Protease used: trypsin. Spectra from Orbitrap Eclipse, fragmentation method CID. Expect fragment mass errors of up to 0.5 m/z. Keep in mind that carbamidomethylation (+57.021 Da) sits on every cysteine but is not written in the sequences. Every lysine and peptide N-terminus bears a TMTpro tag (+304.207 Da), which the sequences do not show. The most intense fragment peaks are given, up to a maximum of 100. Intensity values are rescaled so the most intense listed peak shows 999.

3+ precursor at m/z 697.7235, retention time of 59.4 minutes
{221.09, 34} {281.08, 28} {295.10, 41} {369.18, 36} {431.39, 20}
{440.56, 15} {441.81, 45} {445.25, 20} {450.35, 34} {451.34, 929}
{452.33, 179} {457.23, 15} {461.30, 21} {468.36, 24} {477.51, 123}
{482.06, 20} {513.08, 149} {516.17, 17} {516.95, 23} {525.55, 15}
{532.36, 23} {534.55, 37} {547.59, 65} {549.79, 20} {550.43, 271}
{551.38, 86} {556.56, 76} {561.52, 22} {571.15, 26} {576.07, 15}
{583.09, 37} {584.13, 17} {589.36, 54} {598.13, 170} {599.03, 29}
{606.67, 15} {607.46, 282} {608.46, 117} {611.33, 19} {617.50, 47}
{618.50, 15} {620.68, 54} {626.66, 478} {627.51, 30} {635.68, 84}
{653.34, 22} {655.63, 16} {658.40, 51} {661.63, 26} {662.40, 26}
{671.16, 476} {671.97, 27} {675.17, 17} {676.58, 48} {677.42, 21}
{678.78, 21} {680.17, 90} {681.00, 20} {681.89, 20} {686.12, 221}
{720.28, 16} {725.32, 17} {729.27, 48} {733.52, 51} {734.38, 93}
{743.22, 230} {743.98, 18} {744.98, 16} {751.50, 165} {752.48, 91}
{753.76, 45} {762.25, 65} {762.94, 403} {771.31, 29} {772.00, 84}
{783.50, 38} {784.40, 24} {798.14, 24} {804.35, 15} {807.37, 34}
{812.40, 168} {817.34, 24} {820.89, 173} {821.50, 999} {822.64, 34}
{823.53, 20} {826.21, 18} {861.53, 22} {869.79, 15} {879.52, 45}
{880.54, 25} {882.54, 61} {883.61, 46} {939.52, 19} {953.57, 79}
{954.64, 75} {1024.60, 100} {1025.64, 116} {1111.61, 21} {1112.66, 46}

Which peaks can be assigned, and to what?
451.34 → y1
626.66 → b10-H2O++
671.16 → b11++
607.46 → y3
550.43 → y2
743.22 → b13++
452.33 → y1 13C
820.89 → b15++
598.13 → b9-H2O++
751.50 → y5
477.51 → b6++
608.46 → y3 13C
1024.60 → b7
752.48 → y5 13C
551.38 → y2 13C
635.68 → b10++
953.57 → b6
882.54 → b5
733.52 → y5-H2O
879.52 → y7
783.50 → b4
880.54 → y7 13C
784.40 → b4 13C
468.36 → b1
861.53 → y7-H2O
1111.61 → b8

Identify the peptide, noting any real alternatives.
#1 YSVEVAASTGAGSGVK, probability 99%

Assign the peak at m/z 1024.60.
m/z 1024.60 is labelled b7, which refers to the first 7 residues (YSVEVAA), charge 1+.

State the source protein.
Roundabout homolog 1 (ROBO1, Q9Y6N7), residues 848 to 863.

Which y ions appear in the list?
y1, y2, y3, y5 and y7.